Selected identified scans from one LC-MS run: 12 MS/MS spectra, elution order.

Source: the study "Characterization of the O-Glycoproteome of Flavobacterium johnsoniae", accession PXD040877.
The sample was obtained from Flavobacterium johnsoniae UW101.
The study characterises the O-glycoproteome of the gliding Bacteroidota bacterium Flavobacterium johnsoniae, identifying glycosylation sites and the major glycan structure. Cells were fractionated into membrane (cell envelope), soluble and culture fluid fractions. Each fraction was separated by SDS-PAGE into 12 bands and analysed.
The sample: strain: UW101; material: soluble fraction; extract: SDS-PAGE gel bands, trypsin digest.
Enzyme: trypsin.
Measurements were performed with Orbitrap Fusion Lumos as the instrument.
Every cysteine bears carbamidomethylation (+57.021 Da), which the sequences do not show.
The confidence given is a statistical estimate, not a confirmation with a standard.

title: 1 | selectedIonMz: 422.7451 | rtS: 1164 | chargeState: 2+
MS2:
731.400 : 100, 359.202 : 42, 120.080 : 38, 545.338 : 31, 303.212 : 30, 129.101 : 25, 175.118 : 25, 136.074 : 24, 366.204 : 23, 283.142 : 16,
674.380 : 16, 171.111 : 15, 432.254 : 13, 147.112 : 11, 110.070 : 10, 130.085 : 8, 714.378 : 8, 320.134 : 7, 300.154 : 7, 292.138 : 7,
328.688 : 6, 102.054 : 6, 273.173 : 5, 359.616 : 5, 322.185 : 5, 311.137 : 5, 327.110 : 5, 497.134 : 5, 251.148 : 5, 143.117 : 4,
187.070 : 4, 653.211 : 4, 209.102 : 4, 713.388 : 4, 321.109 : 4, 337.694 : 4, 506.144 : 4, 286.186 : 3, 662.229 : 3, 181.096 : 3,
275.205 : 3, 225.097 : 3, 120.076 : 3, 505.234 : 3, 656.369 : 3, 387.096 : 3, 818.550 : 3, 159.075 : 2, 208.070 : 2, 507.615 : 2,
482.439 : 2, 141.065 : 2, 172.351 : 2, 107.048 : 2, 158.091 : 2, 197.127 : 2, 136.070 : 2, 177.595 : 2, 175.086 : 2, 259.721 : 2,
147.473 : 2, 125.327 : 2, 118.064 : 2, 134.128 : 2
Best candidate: IGELEKR
Conf.: 99%
Modified residues: none
Cleavages seen: 6 of 6
Measured neutral mass: 843.476 Da
Explained peaks:
imm(E) 102.054
a2 143.117
y1-NH3 158.091
internal GE-CO 159.075
b2 171.111
y1 175.118
internal GE 187.070
y4++ 273.173
y2-NH3 286.186
b3 300.154
y2 303.212
y5-H2O++ 328.688
y5++ 337.694
y6++ 366.204
y3 432.254
y4 545.338
y5-H2O 656.369
y5 674.380
y6-H2O 713.388
y6-NH3 714.378
y6 731.400

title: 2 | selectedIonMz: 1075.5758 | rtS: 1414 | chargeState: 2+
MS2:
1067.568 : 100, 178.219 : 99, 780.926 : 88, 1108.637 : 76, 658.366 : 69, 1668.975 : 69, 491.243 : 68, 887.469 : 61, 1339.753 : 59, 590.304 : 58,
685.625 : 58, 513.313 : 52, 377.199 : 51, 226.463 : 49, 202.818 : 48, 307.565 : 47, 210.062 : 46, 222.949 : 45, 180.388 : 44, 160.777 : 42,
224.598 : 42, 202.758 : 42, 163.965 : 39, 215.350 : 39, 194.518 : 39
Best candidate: RKVEILSPANHSVEVNTEK
Conf.: 90%
Modified residues: none
Cleavages seen: 5 of 18
Measured neutral mass: 2149.137 Da
Explained peaks:
y3 377.199
y4 491.243
b4 513.313
y5 590.304
b12-NH3++ 658.366
b14++ 780.926
b16++ 887.469
b10 1108.637

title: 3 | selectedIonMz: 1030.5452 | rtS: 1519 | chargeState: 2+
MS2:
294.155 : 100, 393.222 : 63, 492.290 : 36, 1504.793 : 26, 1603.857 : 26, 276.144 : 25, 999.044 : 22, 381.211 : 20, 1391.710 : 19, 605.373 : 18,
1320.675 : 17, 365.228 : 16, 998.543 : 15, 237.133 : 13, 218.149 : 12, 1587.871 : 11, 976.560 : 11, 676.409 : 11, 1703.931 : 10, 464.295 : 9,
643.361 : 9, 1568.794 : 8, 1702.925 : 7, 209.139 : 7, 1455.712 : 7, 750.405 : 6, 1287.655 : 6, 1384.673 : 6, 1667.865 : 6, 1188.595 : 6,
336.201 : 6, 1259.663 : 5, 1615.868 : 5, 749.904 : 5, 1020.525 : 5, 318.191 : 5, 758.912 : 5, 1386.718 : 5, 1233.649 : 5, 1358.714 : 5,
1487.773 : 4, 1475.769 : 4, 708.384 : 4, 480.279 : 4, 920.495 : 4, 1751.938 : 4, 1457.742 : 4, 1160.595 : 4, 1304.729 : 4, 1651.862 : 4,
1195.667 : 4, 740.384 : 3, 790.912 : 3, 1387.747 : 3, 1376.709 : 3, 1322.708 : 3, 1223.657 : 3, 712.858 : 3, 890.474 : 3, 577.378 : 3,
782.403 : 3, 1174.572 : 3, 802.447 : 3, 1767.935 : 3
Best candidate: GVHVVLASGRPTSAM[Oxidation]TVYAK
Conf.: 99%
Modified residues: oxidation on M15
Cleavages seen: 10 of 19
Measured neutral mass: 2059.076 Da
Explained peaks:
internal VH-CO 209.139
y2 218.149
internal VH 237.133
b3-H2O 276.144
b3 294.155
internal VHV 336.201
a4 365.228
y3 381.211
b4 393.222
a5 464.295
y4 480.279
b5 492.290
a6 577.378
b6 605.373
b7 676.409
b15++ 740.384
b16-NH3++ 782.403
b16++ 790.912
b9-H2O 802.447
b10 976.560
prec-CH4SO++ 998.543
prec-CH4SO++ 13C 999.044
y10-CH4SO 1020.525
y12-CH4SO 1233.649
y13-CH4SO 1320.675
y13 1384.673
y14-CH4SO 1391.710
y14 1455.712
y15-CH4SO 1504.793
y15 1568.794
y16 1667.865

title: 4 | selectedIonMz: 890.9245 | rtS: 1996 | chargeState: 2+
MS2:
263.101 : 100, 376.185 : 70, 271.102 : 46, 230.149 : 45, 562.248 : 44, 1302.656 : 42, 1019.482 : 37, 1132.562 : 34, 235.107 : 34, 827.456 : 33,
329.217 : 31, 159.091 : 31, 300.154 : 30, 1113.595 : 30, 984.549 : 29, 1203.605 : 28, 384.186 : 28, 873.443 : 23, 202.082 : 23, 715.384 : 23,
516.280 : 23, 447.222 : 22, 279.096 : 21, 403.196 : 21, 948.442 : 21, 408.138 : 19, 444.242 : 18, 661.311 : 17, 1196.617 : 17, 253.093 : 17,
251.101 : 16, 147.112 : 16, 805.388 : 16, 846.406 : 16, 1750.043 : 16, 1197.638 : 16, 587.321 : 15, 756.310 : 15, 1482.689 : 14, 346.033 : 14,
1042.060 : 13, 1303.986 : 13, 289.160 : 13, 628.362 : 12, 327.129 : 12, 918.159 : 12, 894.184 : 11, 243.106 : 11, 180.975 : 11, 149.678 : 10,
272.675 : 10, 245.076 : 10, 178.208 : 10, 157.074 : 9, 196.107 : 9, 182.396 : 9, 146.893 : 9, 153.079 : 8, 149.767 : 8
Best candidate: YDELM[Oxidation]EGLVQQGINR
Conf.: 90%
Modified residues: oxidation on M5
Cleavages seen: 7 of 14
Measured neutral mass: 1779.834 Da
Explained peaks:
a2 251.101
b2 279.096
y2 289.160
b3 408.138
y5 587.321
y6 715.384
y9 984.549
y10 1113.595

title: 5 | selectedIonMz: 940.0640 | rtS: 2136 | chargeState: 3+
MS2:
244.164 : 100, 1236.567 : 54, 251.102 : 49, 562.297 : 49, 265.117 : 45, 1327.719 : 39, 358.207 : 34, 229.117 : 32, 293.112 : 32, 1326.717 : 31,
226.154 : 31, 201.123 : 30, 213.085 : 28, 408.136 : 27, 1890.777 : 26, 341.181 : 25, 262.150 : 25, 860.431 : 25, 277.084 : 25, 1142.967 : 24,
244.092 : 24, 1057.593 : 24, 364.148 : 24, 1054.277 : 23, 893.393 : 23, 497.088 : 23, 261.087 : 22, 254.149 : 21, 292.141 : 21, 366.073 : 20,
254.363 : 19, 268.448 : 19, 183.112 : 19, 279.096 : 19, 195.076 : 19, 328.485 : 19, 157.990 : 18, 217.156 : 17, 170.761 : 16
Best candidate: IDYEAEM[Oxidation]VADYEHTELSEDGFNPK
Conf.: 90%
Modified residues: oxidation on M7
Cleavages seen: 6 of 23
Measured neutral mass: 2817.170 Da
Explained peaks:
a2 201.123
y2-H2O 226.154
b2 229.117
y2 244.164
y3-NH3 341.181
y3 358.207
internal YEA 364.148
internal DYE 408.136
y5 562.297
y8 893.393
y11 1236.567

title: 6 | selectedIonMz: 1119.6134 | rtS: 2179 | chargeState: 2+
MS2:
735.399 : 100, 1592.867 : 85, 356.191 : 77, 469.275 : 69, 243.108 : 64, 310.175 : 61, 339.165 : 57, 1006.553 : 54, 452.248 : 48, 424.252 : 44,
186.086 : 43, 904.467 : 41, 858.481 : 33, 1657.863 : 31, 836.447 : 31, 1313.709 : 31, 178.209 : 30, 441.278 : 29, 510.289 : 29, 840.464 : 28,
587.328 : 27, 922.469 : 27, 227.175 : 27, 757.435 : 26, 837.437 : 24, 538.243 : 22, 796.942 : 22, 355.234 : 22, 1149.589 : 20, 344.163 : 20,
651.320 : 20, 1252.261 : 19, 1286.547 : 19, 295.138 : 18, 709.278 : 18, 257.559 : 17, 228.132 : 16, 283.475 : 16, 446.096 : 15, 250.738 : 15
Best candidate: ILNAGIPVM[Oxidation]GHLGLTPQSIYK
Conf.: 90%
Modified residues: oxidation on M9
Cleavages seen: 8 of 20
Measured neutral mass: 2237.212 Da
Explained peaks:
b2 227.175
internal NAG 243.108
y2 310.175
internal PVM[Oxidation] 344.163
internal LNAG 356.191
a5 441.278
b5-NH3 452.248
b5 469.275
y4 510.289
internal PVM[Oxidation]GH 538.243
y6 735.399
y7 836.447
y9 1006.553
y12 1313.709
y15-CH4SO 1592.867

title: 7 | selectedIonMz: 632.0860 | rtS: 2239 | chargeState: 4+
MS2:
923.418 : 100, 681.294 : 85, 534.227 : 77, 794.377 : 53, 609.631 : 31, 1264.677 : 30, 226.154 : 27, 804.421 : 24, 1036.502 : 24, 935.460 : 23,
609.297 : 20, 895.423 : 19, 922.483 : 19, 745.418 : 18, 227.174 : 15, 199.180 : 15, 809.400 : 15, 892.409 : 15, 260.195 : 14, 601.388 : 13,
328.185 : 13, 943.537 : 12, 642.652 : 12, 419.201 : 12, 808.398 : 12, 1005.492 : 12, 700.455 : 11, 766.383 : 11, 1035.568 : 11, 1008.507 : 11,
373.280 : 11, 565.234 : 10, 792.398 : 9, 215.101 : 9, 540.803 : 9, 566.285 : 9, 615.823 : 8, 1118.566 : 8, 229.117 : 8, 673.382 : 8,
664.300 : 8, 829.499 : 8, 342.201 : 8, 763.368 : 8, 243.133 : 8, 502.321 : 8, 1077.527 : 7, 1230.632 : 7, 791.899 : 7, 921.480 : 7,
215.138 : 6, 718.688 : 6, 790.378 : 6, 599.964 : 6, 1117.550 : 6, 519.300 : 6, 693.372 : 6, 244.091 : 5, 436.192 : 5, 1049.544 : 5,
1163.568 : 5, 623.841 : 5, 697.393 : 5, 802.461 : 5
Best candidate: RFDDFIELPKPSHNEVVELLK
Conf.: 99%
Modified residues: none
Cleavages seen: 15 of 20
Measured neutral mass: 2524.315 Da
Explained peaks:
internal LL-CO 199.180
internal IE-CO 215.138
internal PK 226.154
internal LL 227.174
internal EV 229.117
internal IE 243.133
internal NE 244.091
y2 260.195
internal EVV 328.185
internal VEL 342.201
y3 373.280
b3 419.201
internal PSHN 436.192
y4 502.321
b4 534.227
y9++ 540.803
internal PSHNE 565.234
b14+++ 566.285
y5 601.388
b15+++ 609.297
b15+++ 13C 609.631
y11-H2O++ 623.841
internal PSHNEV 664.300
b5 681.294
y6 700.455
y13++ 745.418
a6 766.383
b13++ 791.899
b13++ 13C 792.398
b6 794.377
y7 829.499
a7 895.423
b7 923.418
y8 943.537
a8 1008.507
b8 1036.502
y11 1264.677

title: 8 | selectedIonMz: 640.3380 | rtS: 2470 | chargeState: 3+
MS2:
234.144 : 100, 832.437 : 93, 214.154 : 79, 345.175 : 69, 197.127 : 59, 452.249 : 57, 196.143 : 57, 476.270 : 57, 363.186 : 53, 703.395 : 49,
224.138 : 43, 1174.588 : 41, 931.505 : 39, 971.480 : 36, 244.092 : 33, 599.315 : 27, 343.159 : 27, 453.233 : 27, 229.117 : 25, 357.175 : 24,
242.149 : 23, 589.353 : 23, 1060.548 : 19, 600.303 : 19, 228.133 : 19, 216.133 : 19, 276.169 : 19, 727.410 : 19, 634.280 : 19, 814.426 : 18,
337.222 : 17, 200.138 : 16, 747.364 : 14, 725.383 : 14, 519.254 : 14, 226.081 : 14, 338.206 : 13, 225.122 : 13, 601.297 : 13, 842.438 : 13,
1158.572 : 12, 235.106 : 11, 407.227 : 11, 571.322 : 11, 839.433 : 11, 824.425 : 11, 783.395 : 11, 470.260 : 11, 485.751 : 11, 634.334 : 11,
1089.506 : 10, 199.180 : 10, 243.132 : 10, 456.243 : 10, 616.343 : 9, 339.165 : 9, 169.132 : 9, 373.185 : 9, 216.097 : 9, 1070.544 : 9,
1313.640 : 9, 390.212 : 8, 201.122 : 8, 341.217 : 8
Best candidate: QLIDFKNEVENLIESK
Conf.: 99%
Modified residues: none
Cleavages seen: 11 of 15
Measured neutral mass: 1917.992 Da
Explained peaks:
internal NL-CO 200.138
internal ID-CO 201.122
a2 214.154
internal NE-CO 216.097
y2-H2O 216.133
b2-H2O 224.138
b2-NH3 225.122
internal NE-H2O 226.081
internal NL 228.133
internal ID 229.117
y2 234.144
b2 242.149
internal IE 243.132
internal NE 244.092
internal FK 276.169
b3-H2O 337.222
b3-NH3 338.206
internal ENL-H2O 339.165
internal NLI 341.217
internal NEV 343.159
y3-H2O 345.175
internal ENL 357.175
y3 363.186
internal FKN 390.212
b4-H2O 452.249
b4-NH3 453.233
internal VENL 456.243
b4 470.260
y4 476.270
b8-H2O++ 485.751
internal FKNE 519.254
y5 589.353
b5-H2O 599.315
b5-NH3 600.303
prec-H2O+++ 634.334
y6 703.395
y12++ 725.383
b6-H2O 727.410
y7-H2O 814.426
y7 832.437
y14++ 839.433
b7-NH3 842.438
y8 931.505
b8-NH3 971.480
y9 1060.548
b9-NH3 1070.544
y10 1174.588
b11-NH3 1313.640

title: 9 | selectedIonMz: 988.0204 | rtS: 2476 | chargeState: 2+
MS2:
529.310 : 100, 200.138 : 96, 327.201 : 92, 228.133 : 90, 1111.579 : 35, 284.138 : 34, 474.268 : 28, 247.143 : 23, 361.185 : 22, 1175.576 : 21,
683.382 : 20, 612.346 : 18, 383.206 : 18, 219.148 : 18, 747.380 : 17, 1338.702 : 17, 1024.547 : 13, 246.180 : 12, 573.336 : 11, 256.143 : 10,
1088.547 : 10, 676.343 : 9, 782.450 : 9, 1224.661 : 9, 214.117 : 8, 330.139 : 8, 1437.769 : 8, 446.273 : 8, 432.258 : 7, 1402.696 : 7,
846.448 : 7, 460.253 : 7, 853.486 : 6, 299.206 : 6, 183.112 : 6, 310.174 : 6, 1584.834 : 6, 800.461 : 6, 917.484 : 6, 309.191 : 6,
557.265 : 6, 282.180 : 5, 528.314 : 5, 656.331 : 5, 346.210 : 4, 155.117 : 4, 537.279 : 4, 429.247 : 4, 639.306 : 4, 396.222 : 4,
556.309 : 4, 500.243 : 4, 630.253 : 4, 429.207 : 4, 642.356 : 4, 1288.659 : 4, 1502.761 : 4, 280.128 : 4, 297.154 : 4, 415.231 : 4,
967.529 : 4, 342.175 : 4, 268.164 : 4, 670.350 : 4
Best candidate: NIVFVNISGNAVAM[Oxidation]PWVK
Conf.: 99%
Modified residues: oxidation on M14
Cleavages seen: 14 of 17
Measured neutral mass: 1974.026 Da
Explained peaks:
a2 200.138
internal VN 214.117
internal VF-CO 219.148
b2 228.133
y2 246.180
internal VF 247.143
internal PW-CO 256.143
internal PW 284.138
a3 299.206
b3-H2O 309.191
b3-NH3 310.174
b3 327.201
internal SGNA 330.139
internal GNAV 342.175
internal VFV 346.210
internal FVN 361.185
internal PWV 383.206
y3-NH3 415.231
y3 432.258
a4 446.273
internal VFVN 460.253
b4 474.268
y4 529.310
b5-NH3 556.309
b5 573.336
y5-CH4SO 612.346
b6-NH3 670.350
y5 676.343
y6-CH4SO 683.382
y6 747.380
b7-H2O 782.450
b7 800.461
y7 846.448
y8-CH4SO 853.486
y8 917.484
y9-CH4SO 967.529
y10-CH4SO 1024.547
y10 1088.547
b11-H2O 1111.579
y11 1175.576
y12-CH4SO 1224.661
y12 1288.659
y13-CH4SO 1338.702
y13 1402.696
y14-CH4SO 1437.769
y15-CH4SO 1584.834

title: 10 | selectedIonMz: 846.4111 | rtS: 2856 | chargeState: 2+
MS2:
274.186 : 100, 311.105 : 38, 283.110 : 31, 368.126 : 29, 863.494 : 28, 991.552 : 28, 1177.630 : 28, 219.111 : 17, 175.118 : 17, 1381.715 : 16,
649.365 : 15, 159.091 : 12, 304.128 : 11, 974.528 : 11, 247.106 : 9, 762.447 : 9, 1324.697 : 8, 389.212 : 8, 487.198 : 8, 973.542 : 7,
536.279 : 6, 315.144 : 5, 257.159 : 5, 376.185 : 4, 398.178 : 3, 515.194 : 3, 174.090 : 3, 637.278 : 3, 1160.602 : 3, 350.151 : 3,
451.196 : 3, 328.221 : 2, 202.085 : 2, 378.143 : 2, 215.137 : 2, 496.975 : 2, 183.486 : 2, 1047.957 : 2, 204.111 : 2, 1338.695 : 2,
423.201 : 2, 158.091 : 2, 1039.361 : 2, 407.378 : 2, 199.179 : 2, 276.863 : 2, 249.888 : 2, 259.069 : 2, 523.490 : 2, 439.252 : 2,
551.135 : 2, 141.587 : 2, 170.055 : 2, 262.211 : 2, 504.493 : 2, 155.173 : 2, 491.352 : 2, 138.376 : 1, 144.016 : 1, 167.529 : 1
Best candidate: M[Oxidation]YGFWQTILFDVR
Conf.: 99%
Modified residues: oxidation on M1
Cleavages seen: 11 of 12
Measured neutral mass: 1690.808 Da
Explained peaks:
y1-NH3 158.091
imm(W) 159.091
y1 175.118
internal TI 215.137
b2-CH4SO 247.106
y2-NH3 257.159
y2 274.186
a2 283.110
b3-CH4SO 304.128
b2 311.105
internal WQ 315.144
internal TIL 328.221
b3 368.126
internal LFD 376.185
y3 389.212
b4-CH4SO 451.196
a4 487.198
b4 515.194
y4 536.279
b5-CH4SO 637.278
y5 649.365
y6 762.447
y7 863.494
y8-H2O 973.542
y8-NH3 974.528
y8 991.552
y9-NH3 1160.602
y9 1177.630
y10 1324.697
y11 1381.715

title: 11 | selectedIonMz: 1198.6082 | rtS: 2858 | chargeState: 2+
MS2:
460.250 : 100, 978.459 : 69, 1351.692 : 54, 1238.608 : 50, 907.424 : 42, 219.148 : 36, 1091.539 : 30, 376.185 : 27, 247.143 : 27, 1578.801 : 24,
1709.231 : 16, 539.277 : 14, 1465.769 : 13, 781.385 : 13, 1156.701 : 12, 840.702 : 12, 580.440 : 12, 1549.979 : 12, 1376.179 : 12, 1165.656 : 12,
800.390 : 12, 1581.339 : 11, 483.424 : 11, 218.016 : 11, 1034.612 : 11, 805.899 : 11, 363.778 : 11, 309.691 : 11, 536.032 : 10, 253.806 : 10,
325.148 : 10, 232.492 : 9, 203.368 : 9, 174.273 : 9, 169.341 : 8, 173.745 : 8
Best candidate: FVEVNTQNILFIAGGAFDGVER
Conf.: 90%
Modified residues: none
Cleavages seen: 8 of 21
Measured neutral mass: 2395.202 Da
Explained peaks:
a2 219.148
b2 247.143
b3 376.185
y4 460.250
b7-H2O 800.390
y9 907.424
y10 978.459
y11 1091.539
y12 1238.608
y13 1351.692

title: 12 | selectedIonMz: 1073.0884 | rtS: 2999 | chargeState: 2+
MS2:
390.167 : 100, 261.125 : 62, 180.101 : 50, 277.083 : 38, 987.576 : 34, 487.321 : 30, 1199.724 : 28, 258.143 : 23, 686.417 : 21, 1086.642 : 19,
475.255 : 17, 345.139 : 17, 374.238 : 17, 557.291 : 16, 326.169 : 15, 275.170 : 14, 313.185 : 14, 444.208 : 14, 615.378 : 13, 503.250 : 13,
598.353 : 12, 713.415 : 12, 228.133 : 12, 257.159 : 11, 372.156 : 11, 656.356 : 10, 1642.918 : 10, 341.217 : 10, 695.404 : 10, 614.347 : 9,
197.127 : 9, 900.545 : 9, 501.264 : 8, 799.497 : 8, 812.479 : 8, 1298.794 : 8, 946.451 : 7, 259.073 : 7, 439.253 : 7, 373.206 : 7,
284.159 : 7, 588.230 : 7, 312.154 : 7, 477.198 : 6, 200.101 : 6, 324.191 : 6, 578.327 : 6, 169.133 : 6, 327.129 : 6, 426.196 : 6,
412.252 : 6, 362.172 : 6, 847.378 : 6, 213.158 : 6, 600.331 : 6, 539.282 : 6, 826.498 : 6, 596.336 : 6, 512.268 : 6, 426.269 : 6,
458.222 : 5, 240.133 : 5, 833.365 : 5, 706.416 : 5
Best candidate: IM[Oxidation]EISEQVLVSTLAQLVQK
Conf.: 99%
Modified residues: oxidation on M2
Cleavages seen: 14 of 18
Measured neutral mass: 2144.162 Da
Explained peaks:
b2-CH4SO 197.127
internal AQ 200.101
internal VL 213.158
internal QV 228.133
y2-H2O 257.159
y2-NH3 258.143
internal M[Oxidation]E-H2O 259.073
b2 261.125
y2 275.170
internal M[Oxidation]E 277.083
internal LAQ 313.185
b3-CH4SO 326.169
internal SEQ-H2O 327.129
internal QVL 341.217
internal SEQ 345.139
a3 362.172
b3-H2O 372.156
internal STLA 373.206
y3 374.238
b3 390.167
internal AQLV 412.252
internal LAQL 426.269
b4-CH4SO 439.253
internal SEQV 444.208
internal ISEQ 458.222
a4 475.255
internal M[Oxidation]EIS 477.198
y4 487.321
b4 503.250
y5-NH3 598.353
y5 615.378
y6 686.417
y7 799.497
b7 847.378
y8 900.545
b8 946.451
y9 987.576
y10 1086.642
y11 1199.724
y12 1298.794
y15 1642.918